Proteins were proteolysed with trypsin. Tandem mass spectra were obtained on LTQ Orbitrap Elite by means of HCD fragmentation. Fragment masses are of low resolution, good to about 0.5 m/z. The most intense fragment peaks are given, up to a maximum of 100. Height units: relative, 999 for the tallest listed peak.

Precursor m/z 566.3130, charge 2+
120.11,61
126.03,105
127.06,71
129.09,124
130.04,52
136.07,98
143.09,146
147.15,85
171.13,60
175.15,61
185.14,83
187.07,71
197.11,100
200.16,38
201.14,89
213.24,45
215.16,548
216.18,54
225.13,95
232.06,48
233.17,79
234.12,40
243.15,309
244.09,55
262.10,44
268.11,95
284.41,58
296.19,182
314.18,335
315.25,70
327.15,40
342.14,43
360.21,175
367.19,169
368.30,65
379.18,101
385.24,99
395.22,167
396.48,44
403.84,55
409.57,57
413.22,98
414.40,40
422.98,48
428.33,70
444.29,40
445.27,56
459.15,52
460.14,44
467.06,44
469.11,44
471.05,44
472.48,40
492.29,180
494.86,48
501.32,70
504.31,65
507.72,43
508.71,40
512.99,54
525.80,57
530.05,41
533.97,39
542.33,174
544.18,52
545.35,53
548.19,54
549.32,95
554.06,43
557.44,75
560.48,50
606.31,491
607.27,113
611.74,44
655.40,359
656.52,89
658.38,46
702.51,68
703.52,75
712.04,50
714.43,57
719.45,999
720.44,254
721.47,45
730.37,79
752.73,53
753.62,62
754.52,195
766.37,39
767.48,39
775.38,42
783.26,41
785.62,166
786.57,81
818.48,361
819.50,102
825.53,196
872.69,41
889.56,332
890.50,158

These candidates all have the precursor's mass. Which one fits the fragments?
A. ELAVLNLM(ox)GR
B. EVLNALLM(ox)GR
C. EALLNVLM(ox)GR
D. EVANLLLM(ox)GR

A, ELAVLNLM(ox)GR. b and y ions that find a matching peak: 16 for A, 8 for B, 11 for C and 8 for D.

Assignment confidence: 99%
Interpreted peaks:
y1	175.15
a2	215.16
b2-H2O	225.13
b2	243.15
b3-H2O	296.19
b3	314.18
y6^2+	360.21
y3	379.18
a4	385.24
b4-H2O	395.22
b4	413.22
y4	492.29
y5	606.31
y5 13C	607.27
y6	719.45
y6 13C	720.44
b7	753.62
y7	818.48
y7 13C	819.50
y8	889.56
y8 13C	890.50